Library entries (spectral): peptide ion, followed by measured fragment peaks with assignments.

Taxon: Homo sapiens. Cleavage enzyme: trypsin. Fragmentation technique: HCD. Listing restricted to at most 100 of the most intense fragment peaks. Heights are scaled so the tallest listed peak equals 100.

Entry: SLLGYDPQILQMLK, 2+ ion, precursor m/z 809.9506
- 101.0717 = 1.7 (immonium Q)
- 102.0554 = 1.3
- 103.0218 = 1.5
- 110.0718 = 5.7
- 120.0811 = 1.6
- 129.0662 = 1.4
- 129.1024 = 1.7 (y1-H2O)
- 130.0867 = 2.1 (y1-NH3)
- 134.9935 = 4.6
- 136.0759 = 15.0 (immonium Y)
- 147.1129 = 7.1 (y1)
- 159.0920 = 4.3
- 171.1131 = 2.4 (int. LG)
- 173.1287 = 46.6 (a2)
- 175.1191 = 1.9
- 185.1652 = 4.6
- 193.0974 = 1.9
- 199.1808 = 1.3 (int. LL-CO)
- 201.1237 = 64.7 (b2)
- 210.0257 = 4.1
- 213.1603 = 4.3
- 215.1392 = 1.2
- 226.1188 = 5.5 (int. PQ)
- 227.1759 = 2.3 (int. LL)
- 233.1290 = 2.1
- 240.1342 = 1.3
- 258.1454 = 2.3
- 260.1974 = 4.6 (y2)
- 269.1866 = 2.0
- 279.0977 = 4.0 (int. YD)
- 283.1039 = 1.5
- 283.1404 = 2.0
- 296.1970 = 2.4 (b3-H2O)
- 304.2818 = 3.2
- 314.2076 = 10.2 (b3)
- 319.1651 = 1.7
- 334.1762 = 1.7 (int. LGY)
- 336.1201 = 4.4 (int. GYD)
- 339.2033 = 2.4 (int. PQI)
- 343.2335 = 1.7 (a4)
- 353.2192 = 4.0 (b4-H2O)
- 371.2292 = 9.3 (b4)
- 373.1909 = 1.4 (int. LQM)
- 389.1820 = 2.3
- 391.2375 = 8.1 (y3)
- 403.1978 = 5.8
- 412.1458 = 1.3
- 432.2481 = 1.6
- 449.2030 = 24.6 (int. LGYD)
- 485.7917 = 14.3 (y8²⁺)
- 501.2861 = 1.8 (y4-H2O)
- 502.2708 = 2.0 (y4-NH3)
- 506.2986 = 6.6 (a5)
- 519.2958 = 9.0 (y4)
- 534.2927 = 2.4 (b5)
- 543.8060 = 1.5
- 580.3452 = 2.2 (int. PQILQ)
- 603.8064 = 2.3
- 632.3816 = 16.8 (y5)
- 649.3196 = 4.7 (b6)
- 674.3141 = 1.8
- 675.2924 = 1.5
- 695.3736 = 1.6
- 709.8911 = 11.1 (y12²⁺)
- 721.1602 = 1.4
- 745.4637 = 5.1 (y6)
- 758.4118 = 1.4
- 766.3815 = 1.8
- 779.3680 = 4.1
- 780.4559 = 1.6
- 787.4005 = 1.8
- 824.4714 = 4.0
- 826.4104 = 3.7
- 856.8758 = 1.3
- 873.5206 = 4.3 (y7)
- 878.4387 = 7.0
- 884.6022 = 1.8
- 884.7610 = 2.2
- 901.8456 = 1.7
- 907.7629 = 1.6
- 939.4951 = 1.5
- 960.2155 = 1.6
- 970.5768 = 100.0 (y8)
- 977.5562 = 1.7
- 991.5239 = 1.4
- 1017.4641 = 1.6
- 1017.5264 = 1.4
- 1046.4952 = 1.9
- 1073.2111 = 1.2
- 1085.6031 = 41.3 (y9)
- 1117.8418 = 1.3
- 1159.5784 = 2.0
- 1166.4551 = 1.3
- 1191.2620 = 1.2
- 1248.5918 = 1.3
- 1248.6672 = 20.0 (y10)
- 1260.9644 = 1.3
- 1288.6687 = 1.3 (y11-NH3)
- 1305.6882 = 64.1 (y11)
- 1418.7714 = 10.8 (y12)
Assignment confidence: 99%

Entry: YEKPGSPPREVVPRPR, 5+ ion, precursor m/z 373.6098
- 129.1022 = 52.3
- 136.0755 = 53.2 (immonium Y)
- 147.0434 = 13.1
- 155.0811 = 4.0
- 157.1322 = 9.1
- 175.1175 = 2.2 (y1)
- 185.1281 = 2.9
- 188.3046 = 1.7
- 213.1836 = 2.5
- 222.1234 = 2.4
- 240.1337 = 18.6
- 246.2099 = 2.0
- 272.1714 = 2.7 (y2)
- 285.0089 = 11.4
- 287.0065 = 43.9
- 288.0061 = 4.1
- 295.1566 = 2.2
- 301.8977 = 9.9
- 321.8982 = 1.8
- 354.2122 = 2.2
- 354.8970 = 22.1
- 355.0698 = 33.0
- 355.8523 = 2.9
- 356.0685 = 13.5
- 356.8914 = 4.7
- 357.0669 = 73.8
- 361.9597 = 7.7
- 362.2345 = 2.4 (y6²⁺)
- 369.2246 = 10.1 (y9³⁺)
- 388.7429 = 3.1
- 392.6560 = 2.0
- 396.5677 = 2.1
- 401.5747 = 7.7 (y10³⁺)
- 401.9099 = 15.3
- 421.4930 = 4.0
- 421.7400 = 2.5
- 430.5859 = 7.2 (y11³⁺)
- 449.5940 = 15.6 (y12³⁺)
- 475.9380 = 3.2
- 476.2757 = 10.0
- 481.9435 = 89.2 (y13³⁺)
- 482.2776 = 100.0 (y13³⁺ iso1)
- 525.3293 = 3.0 (y4)
- 544.8157 = 2.5 (y9-NH3²⁺)
- 560.3400 = 4.4
- 561.3433 = 8.2
- 593.3512 = 2.0 (y10-NH3²⁺)
- 593.8492 = 2.7 (y10-NH3²⁺ iso1)
- 614.3748 = 2.2
- 631.3798 = 2.5
- 632.3762 = 2.9
- 637.3627 = 2.7
- 639.5329 = 2.0
- 643.8671 = 2.2
- 644.3632 = 4.1
- 665.3726 = 4.7 (y12-NH3²⁺)
- 673.8888 = 11.5 (y12²⁺)
Assignment confidence: 99%

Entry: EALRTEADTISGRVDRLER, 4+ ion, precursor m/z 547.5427
- 129.1018 = 67.6
- 130.0859 = 10.8
- 147.1125 = 24.2
- 157.1332 = 14.6
- 159.0910 = 8.0
- 173.0914 = 8.7 (a2)
- 175.1185 = 31.7 (y1)
- 187.1437 = 13.7
- 188.0702 = 24.6
- 199.1073 = 7.2
- 201.0858 = 5.5 (b2)
- 205.0964 = 16.1
- 218.1489 = 7.8
- 226.1179 = 5.9
- 227.1020 = 13.2
- 228.1335 = 6.2
- 260.1052 = 6.2
- 271.1759 = 6.5
- 284.1384 = 6.2
- 287.1760 = 32.7 (y4²⁺)
- 289.1861 = 7.8
- 304.1620 = 5.6 (y2)
- 313.6916 = 7.2
- 371.2389 = 39.2 (int. LRT)
- 372.2227 = 6.2
- 386.7259 = 5.9
- 400.8965 = 7.5 (y10³⁺)
- 417.2444 = 5.7 (y3)
- 420.2237 = 6.1
- 428.5741 = 7.4
- 434.5791 = 100.0 (y11³⁺)
- 441.1955 = 6.1
- 472.9198 = 8.9 (y12³⁺)
- 492.2711 = 8.6 (y8-NH3²⁺)
- 496.5993 = 9.1 (y13³⁺)
- 514.2833 = 6.2
- 515.2823 = 7.9 (y18⁴⁺)
- 515.5308 = 14.8 (y18⁴⁺ iso1)
- 523.2900 = 9.1
- 530.2729 = 11.2
- 535.2946 = 10.5 (y9-H2O²⁺)
- 535.7870 = 53.6 (y9-NH3²⁺)
- 536.5330 = 8.5
- 538.5342 = 10.5
- 538.7850 = 11.4
- 543.0379 = 70.5 (parent-H2O⁴⁺)
- 543.2883 = 82.4 (parent-NH3⁴⁺)
- 544.3000 = 20.7 (y9²⁺)
- 551.8170 = 5.5
- 571.3201 = 5.6 (b5)
- 573.2927 = 10.7 (y15³⁺)
- 584.3144 = 18.5
- 584.8161 = 21.9
- 592.3287 = 13.0 (y10-NH3²⁺)
- 600.8398 = 6.5 (y10²⁺)
- 612.4171 = 13.0
- 613.9855 = 8.4
- 619.6556 = 9.6
- 620.3551 = 7.3
- 626.3766 = 6.9
- 633.8488 = 14.2
- 634.3502 = 14.6
- 642.8540 = 13.5 (y11-NH3²⁺)
- 647.3533 = 8.9
- 651.3665 = 10.8 (y11²⁺)
- 654.3691 = 22.9
- 657.3477 = 6.9
- 663.0242 = 5.8 (y17³⁺)
- 664.8635 = 29.3
- 677.6843 = 9.6
- 681.0297 = 16.0
- 682.3456 = 10.5 (b6-H2O)
- 691.3903 = 6.9
- 700.3651 = 14.0 (b6)
- 703.4235 = 7.2
- 728.9126 = 6.9
- 732.4086 = 6.9
- 732.9079 = 20.9
- 742.4232 = 6.5
- 746.4031 = 9.3
- 746.9055 = 18.9
- 753.3817 = 5.8 (b7-H2O)
- 755.4143 = 5.6
- 760.4372 = 6.1
- 772.4453 = 12.9
- 790.4542 = 8.2
- 795.4200 = 6.2
- 807.9052 = 11.7 (b15²⁺)
- 855.4380 = 6.0
- 866.4584 = 9.9
- 868.4099 = 12.9 (b8-H2O)
- 871.4563 = 11.6
- 886.4233 = 48.7 (b8)
- 889.5218 = 10.2
- 969.4561 = 8.8 (b9-H2O)
- 984.5455 = 7.1
- 985.5510 = 8.1
- 987.4704 = 8.9 (b9)
- 1003.5529 = 6.9
- 1102.6265 = 6.8
Assignment confidence: 99%